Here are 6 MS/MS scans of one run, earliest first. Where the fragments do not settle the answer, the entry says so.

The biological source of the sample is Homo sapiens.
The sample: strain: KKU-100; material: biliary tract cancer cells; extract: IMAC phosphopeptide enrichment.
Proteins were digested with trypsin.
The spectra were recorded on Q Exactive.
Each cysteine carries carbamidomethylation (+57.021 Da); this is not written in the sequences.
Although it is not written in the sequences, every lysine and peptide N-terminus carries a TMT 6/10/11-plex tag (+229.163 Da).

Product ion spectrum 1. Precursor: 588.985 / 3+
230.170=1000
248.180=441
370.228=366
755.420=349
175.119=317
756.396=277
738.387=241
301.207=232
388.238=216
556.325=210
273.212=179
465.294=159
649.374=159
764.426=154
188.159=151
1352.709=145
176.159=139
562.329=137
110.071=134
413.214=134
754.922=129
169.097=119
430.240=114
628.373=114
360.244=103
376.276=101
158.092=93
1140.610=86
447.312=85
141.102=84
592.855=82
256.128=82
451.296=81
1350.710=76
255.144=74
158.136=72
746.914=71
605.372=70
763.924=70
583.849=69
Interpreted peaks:
175.119,y1
430.240,y4
756.396,y8
649.374,y11²⁺
301.207,b1
158.092,y1-NH3
413.214,y4-NH3
738.387,y8-H2O
370.228,b2-H3PO4
583.849,b8-H3PO4²⁺
273.212,a1
556.325,p-H3PO4³⁺
256.128,internal PAS
230.170,whole tag
Rank 1: AS(+79.97)PSKPASAPASR
Est. probability: 45%
Other candidates: ASPSKPAS(+79.97)APASR (confidence 40%); ASPS(+79.97)KPASAPASR (confidence 10%)
From protein: Microtubule-associated protein 4 (MAP4, P27816); Neutral mass: 1763.933 Da

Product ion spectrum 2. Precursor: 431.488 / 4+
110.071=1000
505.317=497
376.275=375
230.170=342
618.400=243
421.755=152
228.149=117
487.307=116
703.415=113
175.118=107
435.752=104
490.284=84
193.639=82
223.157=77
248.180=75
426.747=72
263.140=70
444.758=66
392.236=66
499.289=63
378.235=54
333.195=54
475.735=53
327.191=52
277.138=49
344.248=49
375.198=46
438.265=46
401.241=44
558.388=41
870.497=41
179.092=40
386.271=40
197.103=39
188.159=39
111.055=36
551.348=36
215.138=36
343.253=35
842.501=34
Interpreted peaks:
376.275,y1
505.317,y2
618.400,y3
378.235,y4²⁺
842.501,y5
421.755,y5²⁺
386.271,b1
193.639,b1²⁺
277.138,b2²⁺
487.307,y2-H2O
228.149,b2-H3PO4²⁺
375.198,b4-H2O²⁺
392.236,b5-H3PO4²⁺
870.497,b6-H3PO4
435.752,b6-H3PO4²⁺
475.735,b6-H2O²⁺
215.138,internal LT
110.071,imm H
230.170,whole tag
Rank 1: RS(+79.97)LTNSHLEK
Est. probability: 95%
Modifications: phosphorylation on S2; Formula: C65[13C]8H126N19[15N]2O24P; From protein: Sodium-coupled neutral amino acid symporter 1 (SLC38A1, Q9H2H9); Neutral mass: 1721.923 Da

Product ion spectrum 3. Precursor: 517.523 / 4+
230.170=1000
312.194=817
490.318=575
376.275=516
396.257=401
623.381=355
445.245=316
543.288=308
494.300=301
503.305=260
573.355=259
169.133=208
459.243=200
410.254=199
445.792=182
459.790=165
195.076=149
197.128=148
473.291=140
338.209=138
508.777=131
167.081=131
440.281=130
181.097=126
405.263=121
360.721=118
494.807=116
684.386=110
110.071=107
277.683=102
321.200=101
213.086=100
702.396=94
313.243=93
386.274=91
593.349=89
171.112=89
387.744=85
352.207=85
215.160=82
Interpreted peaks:
376.275,y1
490.318,y2
386.274,b1
277.683,b3²⁺
459.243,b6²⁺
508.777,b7²⁺
473.291,y2-NH3
573.355,y3-CH4SO
702.396,y4-CH4SO
440.281,b2-NH3
623.381,b4-H3PO4
312.194,b4-H3PO4²⁺
360.721,b5-H3PO4²⁺
410.254,b6-H3PO4²⁺
459.790,b7-H3PO4²⁺
503.305,b8-H3PO4²⁺
543.288,b8-H2O²⁺
169.133,internal PV-CO
197.128,internal PV
230.170,whole tag
Rank 1: RAPS(+79.97)PVVSPTEM(+15.99)NK
Est. probability: 99%
Modifications: phosphorylation on S4 and oxidation on M12; Formula: C80[13C]8H150N21[15N]2O29PS; From protein: SH3 and multiple ankyrin repeat domains protein 2 (SHANK2, Q9UPX8); Neutral mass: 2066.063 Da

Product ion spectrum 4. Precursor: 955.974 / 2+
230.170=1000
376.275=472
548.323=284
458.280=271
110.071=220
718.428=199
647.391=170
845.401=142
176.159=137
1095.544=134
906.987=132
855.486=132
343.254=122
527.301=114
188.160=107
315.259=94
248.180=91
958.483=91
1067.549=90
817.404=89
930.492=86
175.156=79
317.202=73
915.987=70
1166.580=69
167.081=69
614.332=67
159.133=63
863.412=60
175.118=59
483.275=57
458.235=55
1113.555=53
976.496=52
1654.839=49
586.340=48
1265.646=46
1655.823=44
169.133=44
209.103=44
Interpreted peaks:
376.275,y1
548.323,y3
647.391,y4
718.428,y5
855.486,y6
343.254,b1
458.280,b2
527.301,b3-H3PO4
614.332,b4-H3PO4
845.401,b6-H3PO4
958.483,b7-H3PO4
1095.544,b8-H3PO4
1166.580,b9-H3PO4
1265.646,b10-H3PO4
315.259,a1
906.987,p-H3PO4²⁺
209.103,internal HA
110.071,imm H
230.170,whole tag
Rank 1: LDS(+79.97)SACLHAVGDK
Est. probability: 80%
Other candidates: LDSS(+79.97)ACLHAVGDK (confidence 15%)
From protein: Glutamine--fructose-6-phosphate aminotransferase [isomerizing] 2 (GFPT2, O94808); Neutral mass: 1909.933 Da

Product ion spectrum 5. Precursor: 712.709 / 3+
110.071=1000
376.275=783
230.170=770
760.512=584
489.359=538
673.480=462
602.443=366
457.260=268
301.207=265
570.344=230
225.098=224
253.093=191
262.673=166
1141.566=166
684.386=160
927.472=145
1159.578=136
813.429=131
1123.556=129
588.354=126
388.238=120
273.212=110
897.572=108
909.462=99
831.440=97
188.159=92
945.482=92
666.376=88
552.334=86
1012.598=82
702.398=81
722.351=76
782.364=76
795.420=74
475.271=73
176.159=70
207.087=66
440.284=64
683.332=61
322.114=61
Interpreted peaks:
376.275,y1
489.359,y2
602.443,y3
673.480,y4
760.512,y5
897.572,y6
1012.598,y7
301.207,b1
388.238,b2
782.364,b5
440.284,y6-H2O²⁺
457.260,b3-H3PO4
570.344,b4-H3PO4
684.386,b5-H3PO4
813.429,b6-H3PO4
927.472,b7-H3PO4
1141.566,b9-H3PO4
683.332,b11-H3PO4²⁺
273.212,a1
207.087,internal HS-H2O
225.098,internal HS
253.093,internal DH
110.071,imm H
230.170,whole tag
Rank 1: ASS(+79.97)LNENVDHSALLK
Est. probability: 95%
Modifications: phosphorylation on S3; Formula: C83[13C]8H153N22[15N]2O32P; From protein: Neurabin-2 (PPP1R9B, Q96SB3); Neutral mass: 2135.105 Da

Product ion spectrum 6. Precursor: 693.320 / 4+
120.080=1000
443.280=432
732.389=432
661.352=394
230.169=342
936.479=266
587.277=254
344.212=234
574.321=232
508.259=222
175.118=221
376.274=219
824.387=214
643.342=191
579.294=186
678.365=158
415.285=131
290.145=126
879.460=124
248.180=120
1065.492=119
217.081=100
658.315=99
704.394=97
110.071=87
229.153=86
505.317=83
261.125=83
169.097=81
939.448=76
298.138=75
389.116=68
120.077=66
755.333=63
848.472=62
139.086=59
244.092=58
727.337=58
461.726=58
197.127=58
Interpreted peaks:
175.118,y1
290.145,y2
587.277,y5
658.315,y6
344.212,b1
443.280,b2
574.321,b3
661.352,b4
732.389,b5
879.460,b6
936.479,b7
727.337,y7-H3PO4
824.387,y8-H3PO4
1065.492,y11-H3PO4
643.342,b4-H2O
415.285,a2
704.394,a5
169.097,internal AP
217.081,internal TD
244.092,internal DQ
298.138,internal PAE
120.080,imm F
230.169,whole tag
Rank 1: NVMSAFGLTDDQVSGPPS(+79.97)APAEDR
Est. probability: 80%
Other candidates: NVMSAFGLTDDQVS(+79.97)GPPSAPAEDR (confidence 15%)
From protein: Protein TFG (TFG, Q92734); Neutral mass: 2769.251 Da